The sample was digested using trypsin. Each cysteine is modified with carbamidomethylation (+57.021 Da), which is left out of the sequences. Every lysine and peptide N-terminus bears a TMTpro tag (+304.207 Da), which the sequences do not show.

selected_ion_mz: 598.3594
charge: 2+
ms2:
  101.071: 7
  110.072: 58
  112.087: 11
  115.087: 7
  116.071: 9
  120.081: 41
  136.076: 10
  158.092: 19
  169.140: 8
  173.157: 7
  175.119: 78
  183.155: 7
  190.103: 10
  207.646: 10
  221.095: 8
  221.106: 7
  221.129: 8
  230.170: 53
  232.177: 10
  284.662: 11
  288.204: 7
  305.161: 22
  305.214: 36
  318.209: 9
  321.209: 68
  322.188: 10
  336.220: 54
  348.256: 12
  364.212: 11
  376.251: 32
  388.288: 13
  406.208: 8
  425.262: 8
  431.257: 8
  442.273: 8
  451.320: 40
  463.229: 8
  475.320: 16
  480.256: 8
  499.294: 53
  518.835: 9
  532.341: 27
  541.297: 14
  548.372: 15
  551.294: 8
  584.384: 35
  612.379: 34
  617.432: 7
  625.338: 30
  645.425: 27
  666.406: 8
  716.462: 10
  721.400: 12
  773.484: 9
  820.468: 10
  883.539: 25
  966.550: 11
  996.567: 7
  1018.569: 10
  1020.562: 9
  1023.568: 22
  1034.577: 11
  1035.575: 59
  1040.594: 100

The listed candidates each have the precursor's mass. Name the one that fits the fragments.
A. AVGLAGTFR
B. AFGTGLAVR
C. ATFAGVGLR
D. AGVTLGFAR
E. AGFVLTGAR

AVGLAGTFR, candidate A. Matched b and y fragment ions: 12 for A, 3 for B, 4 for C, 4 for D and 3 for E.

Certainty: 99%
Peak annotations: y1 175.119, y2 322.188, y4 480.256, y5 551.294, y7 721.400, y8 820.468, b1 376.251, b2 475.320, b3 532.341, b4 645.425, b5 716.462, b6 773.484, y1-17 158.092, y2-17 305.161, y3-17 406.208, y4-17 463.229, a1 348.256, a4 617.432, immonium R-17 112.087, immonium F 120.081, cleaved tag 305.214